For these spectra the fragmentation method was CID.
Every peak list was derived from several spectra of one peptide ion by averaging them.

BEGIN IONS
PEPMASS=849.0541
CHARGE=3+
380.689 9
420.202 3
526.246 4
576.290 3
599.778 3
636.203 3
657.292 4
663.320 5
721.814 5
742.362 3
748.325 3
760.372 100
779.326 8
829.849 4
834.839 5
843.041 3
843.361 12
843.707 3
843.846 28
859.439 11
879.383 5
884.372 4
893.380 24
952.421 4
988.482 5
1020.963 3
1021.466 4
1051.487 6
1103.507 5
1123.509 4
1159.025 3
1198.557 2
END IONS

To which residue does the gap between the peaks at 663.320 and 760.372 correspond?
Between the peaks lies a gap of 97.052, matching proline (P), for which the residue mass is 97.053.

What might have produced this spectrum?
NNAGFPHN[+0.9840]VVFDEDEVPSGVDASK - 85%; or N[+0.9840]NAGFPHNVVFDEDEVPSGVDASK - 10%; or NN[+0.9840]AGFPHNVVFDEDEVPSGVDASK - 5%
The doubt is over which residue is modified.

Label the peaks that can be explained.
760.372 y8
843.846 b15^2
893.380 b16^2
843.361 parent-17^3
859.439 y9
380.689 y8^2
779.326 b14^2
1051.487 b10
721.814 b13^2
663.320 y7
988.482 y10
834.839 b15-18^2
1103.507 y11
884.372 b16-18^2
952.421 b9
1021.466 y19^2
1123.509 y21^2
657.292 b12^2
526.246 b10^2
420.202 y4
843.041 parent-18^3
843.707 parent-17^3 isotope
576.290 y6
1159.025 y22^2
599.778 b11^2
742.362 y8-18
1198.557 b11